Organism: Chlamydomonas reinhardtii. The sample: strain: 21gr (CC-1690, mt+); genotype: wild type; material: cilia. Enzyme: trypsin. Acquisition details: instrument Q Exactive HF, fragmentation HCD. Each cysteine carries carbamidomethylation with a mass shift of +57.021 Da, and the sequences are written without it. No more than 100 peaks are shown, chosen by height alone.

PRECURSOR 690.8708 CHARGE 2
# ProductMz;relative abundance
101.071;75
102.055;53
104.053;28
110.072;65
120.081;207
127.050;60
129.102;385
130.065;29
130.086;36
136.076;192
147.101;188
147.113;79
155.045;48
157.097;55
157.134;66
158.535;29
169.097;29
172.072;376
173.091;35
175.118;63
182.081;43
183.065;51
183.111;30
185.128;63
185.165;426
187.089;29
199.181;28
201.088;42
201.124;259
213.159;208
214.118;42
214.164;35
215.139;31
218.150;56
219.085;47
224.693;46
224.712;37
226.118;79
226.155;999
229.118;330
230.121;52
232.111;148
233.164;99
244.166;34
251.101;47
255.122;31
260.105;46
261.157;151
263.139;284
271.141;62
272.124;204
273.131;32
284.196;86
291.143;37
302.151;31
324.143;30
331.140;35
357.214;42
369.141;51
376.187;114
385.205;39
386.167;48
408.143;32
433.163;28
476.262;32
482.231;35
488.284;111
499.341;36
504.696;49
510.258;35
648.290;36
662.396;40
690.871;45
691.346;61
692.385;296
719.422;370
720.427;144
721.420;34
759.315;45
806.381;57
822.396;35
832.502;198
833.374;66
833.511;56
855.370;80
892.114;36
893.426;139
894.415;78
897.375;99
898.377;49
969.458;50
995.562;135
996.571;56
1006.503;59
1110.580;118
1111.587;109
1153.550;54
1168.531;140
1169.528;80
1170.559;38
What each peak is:
y1-H2O 129.10
y1-NH3 130.09
imm. Y 136.08
y1 147.11
b2-NH3 155.05
b2 172.07
y2-H2O 226.16
y2 244.17
b3 271.14
b4-NH3 369.14
b4 386.17
int. GYVR 476.26
y4 499.34
y5 662.40
prec^2 690.87
y6 719.42
y6 M+1 720.43
y7 832.50
y7 M+1 833.51
y8 995.56
y8 M+1 996.57
y9 1110.58
y9 M+1 1111.59
Peptide: GNVDYLGYVRPK
How sure: 99%
Close rivals: none
Formula: C63H97N17O18 | Theoretical neutral mass: 1379.7197 Da | Explained intensity: 37% | Backbone bonds with an ion: 9 of 11 | Source protein: EndoU domain-containing protein (CHLRE_14g631900v5, A8IUR4) | Location: 182-193 | Order not fixed by the main ion series: G1-N2, V9-R10